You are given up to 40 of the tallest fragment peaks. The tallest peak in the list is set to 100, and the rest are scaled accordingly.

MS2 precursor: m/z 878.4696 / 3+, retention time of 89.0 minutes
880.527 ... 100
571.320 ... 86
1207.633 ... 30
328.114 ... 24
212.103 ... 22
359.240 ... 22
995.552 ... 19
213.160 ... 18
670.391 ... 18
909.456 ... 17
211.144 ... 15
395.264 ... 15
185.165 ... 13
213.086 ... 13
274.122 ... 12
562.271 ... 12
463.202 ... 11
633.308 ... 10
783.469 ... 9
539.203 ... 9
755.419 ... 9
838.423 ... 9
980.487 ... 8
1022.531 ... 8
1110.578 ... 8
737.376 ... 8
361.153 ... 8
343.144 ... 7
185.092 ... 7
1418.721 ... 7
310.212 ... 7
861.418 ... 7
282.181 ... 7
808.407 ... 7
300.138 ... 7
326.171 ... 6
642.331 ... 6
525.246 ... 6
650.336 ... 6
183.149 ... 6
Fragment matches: 359.240 y3, 571.320 y5, 670.391 y6, 783.469 y7, 880.527 y8, 995.552 y9, 1110.578 y10, 1207.633 y11, 1418.721 y13, 213.160 b2, 395.264 b4-H2O, 755.419 b7-H2O, 185.165 a2, 183.149 int. PL-CO, 185.092 int. DP-CO, 211.144 int. PL, 212.103 int. PN, 213.086 int. DP, 274.122 int. IC(+57.02), 310.212 int. PLV, 326.171 int. DPL, 328.114 int. PDD, 343.144 int. SIC(+57.02)-H2O, 361.153 int. SIC(+57.02)
Match: VLLSIC(+57.02)SLLTDPNPDDPLVPDIAR [90%]
Elemental formula: C116H193N29O38S
Calculated mass: 2632.3782 Da
Backbone bonds with an ion: 10 of 23
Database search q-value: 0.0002
Protein: E2 ubiquitin-conjugating enzyme (DPMN_034330, A0A9D4M9Z0)
Protein positions: 102-125
Species: Dreissena polymorpha
Precursor neutral mass: 2632.387 Da
Order not shown by the fragments: V1-L2, L3-D11, P12-N13, P20-D21, I22-R24

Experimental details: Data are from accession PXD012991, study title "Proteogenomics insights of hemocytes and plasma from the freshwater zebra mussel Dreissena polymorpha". Species sampled: Dreissena polymorpha. Digested with trypsin. The experiment used Q Exactive as its mass spectrometer.